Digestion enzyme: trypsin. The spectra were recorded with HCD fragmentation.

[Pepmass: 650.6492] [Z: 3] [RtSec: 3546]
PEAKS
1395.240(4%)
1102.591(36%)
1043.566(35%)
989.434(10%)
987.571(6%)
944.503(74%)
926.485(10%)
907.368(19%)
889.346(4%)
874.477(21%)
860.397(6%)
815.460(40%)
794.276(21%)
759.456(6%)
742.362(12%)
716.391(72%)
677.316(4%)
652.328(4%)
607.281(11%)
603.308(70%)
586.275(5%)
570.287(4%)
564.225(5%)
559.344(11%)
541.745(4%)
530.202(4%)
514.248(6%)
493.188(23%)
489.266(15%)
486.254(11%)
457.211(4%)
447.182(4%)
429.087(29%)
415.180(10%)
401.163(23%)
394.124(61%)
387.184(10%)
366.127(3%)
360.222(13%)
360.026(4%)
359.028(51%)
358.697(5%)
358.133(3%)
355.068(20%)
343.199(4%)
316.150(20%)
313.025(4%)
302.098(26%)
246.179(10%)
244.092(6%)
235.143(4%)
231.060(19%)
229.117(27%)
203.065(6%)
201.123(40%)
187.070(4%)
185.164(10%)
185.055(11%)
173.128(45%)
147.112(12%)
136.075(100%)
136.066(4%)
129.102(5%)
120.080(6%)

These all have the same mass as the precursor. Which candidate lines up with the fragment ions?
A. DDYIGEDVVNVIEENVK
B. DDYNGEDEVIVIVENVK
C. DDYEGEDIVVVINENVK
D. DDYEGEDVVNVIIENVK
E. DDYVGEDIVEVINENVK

Which one? E, DDYVGEDIVEVINENVK.

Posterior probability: 99%
Annotated peaks: 129.102: y1-H2O, 136.075: imm. Y, 147.112: y1, 187.070: GE internal, 201.123: DI-CO internal, 203.065: a2, 229.117: DI internal, 231.060: b2, 244.092: NE internal, 246.179: y2, 302.098: GED internal, 343.199: y3-NH3, 358.133: NEN internal, 358.697: y6++, 360.222: y3, 366.127: a3, 394.124: b3, 401.163: VGED internal, 415.180: GEDI internal, 489.266: y4, 493.188: b4, 586.275: y5-NH3, 603.308: y5, 716.391: y6, 794.276: b7, 815.460: y7, 889.346: b8-H2O, 907.368: b8, 926.485: y8-H2O, 944.503: y8, 1043.566: y9